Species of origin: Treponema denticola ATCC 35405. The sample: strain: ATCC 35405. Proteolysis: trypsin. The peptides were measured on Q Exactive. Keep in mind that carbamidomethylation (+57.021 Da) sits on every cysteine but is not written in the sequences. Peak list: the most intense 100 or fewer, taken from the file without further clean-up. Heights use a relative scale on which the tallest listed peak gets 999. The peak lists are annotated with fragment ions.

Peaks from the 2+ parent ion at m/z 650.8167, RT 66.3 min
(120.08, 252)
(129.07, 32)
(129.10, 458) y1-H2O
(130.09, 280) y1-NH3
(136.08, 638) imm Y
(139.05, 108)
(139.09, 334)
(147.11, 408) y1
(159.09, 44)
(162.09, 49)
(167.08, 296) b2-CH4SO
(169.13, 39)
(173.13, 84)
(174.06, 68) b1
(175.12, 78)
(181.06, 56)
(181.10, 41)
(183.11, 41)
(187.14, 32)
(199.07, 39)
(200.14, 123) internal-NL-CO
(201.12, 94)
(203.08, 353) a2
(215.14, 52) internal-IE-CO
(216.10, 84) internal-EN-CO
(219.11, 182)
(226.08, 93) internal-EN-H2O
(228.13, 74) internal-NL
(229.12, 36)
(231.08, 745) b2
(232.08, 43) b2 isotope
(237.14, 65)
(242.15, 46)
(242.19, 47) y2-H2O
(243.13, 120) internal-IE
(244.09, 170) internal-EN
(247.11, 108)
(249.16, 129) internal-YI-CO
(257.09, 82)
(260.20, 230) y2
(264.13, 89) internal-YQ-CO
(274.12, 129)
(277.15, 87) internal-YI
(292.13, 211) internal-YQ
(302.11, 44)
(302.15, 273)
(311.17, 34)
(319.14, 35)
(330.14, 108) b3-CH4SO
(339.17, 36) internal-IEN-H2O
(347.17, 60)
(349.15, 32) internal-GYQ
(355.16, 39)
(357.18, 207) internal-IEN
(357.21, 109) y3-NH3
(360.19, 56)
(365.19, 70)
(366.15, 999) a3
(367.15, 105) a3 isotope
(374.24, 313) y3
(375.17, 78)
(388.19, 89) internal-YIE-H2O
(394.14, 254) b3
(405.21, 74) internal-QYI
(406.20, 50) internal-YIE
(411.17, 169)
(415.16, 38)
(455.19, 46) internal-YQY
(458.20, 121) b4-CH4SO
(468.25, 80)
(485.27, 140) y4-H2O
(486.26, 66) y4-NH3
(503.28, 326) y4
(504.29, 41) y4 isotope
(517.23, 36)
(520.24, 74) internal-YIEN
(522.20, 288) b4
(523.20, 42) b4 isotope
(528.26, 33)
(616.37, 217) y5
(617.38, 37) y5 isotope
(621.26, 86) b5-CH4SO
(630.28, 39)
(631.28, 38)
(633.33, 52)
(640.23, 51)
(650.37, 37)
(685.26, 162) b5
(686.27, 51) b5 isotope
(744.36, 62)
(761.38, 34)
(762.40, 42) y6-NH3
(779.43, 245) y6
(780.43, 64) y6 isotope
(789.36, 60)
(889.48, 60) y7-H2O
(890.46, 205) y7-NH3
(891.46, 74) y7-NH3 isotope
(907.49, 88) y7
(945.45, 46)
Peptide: [Delta:H(2)C(2)]-M[Oxidation]GYQYIENLK
Probability: 90%
PTMs: an acetaldehyde adduct on the N-terminus and oxidation on M1
Mass error: +1.5 ppm
Cleavages seen: 9 of 9
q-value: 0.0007
Protein match: Cytoplasmic filament protein A (cfpA, Q73PF7)
Position in protein: 354-363
Species: Treponema denticola
Precursor neutral mass: 1299.619 Da